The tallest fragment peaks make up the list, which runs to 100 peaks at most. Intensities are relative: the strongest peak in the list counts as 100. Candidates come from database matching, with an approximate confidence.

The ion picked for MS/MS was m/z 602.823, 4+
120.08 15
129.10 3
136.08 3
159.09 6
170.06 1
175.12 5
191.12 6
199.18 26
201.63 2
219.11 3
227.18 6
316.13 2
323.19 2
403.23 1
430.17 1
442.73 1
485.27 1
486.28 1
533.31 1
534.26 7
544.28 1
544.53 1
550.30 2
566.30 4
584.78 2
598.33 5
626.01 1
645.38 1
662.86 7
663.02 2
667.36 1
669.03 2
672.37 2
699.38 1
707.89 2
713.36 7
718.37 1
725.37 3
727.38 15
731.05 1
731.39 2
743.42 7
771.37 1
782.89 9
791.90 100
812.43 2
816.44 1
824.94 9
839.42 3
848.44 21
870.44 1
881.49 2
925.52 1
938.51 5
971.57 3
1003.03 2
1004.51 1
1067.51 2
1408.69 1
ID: AGIKYPLIDVAVTPMGN[+0.9840]GAGHAVR
Estimated confidence: fair
Could also be: -
Neutral mass: 2407.263 Da
Peak identities: 175.12 (y1), 667.36 (y7), 839.42 (y9), 1067.51 (y11), 534.26 (y11²⁺), 584.78 (y12²⁺), 938.51 (y19²⁺), 626.01 (y19³⁺), 533.31 (b5), 971.57 (b9), 486.28 (b9²⁺), 598.33 (precursor-H2O⁴⁺), 136.08 (Imm-Y)

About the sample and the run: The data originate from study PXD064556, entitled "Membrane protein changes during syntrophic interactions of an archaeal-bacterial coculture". The study's record names Nitratidesulfovibrio vulgaris str. Hildenborough and Methanococcus maripaludis S2. Peptides were generated by digestion with trypsin. Instrument: Orbitrap Exploris 480; fragmentation: HCD.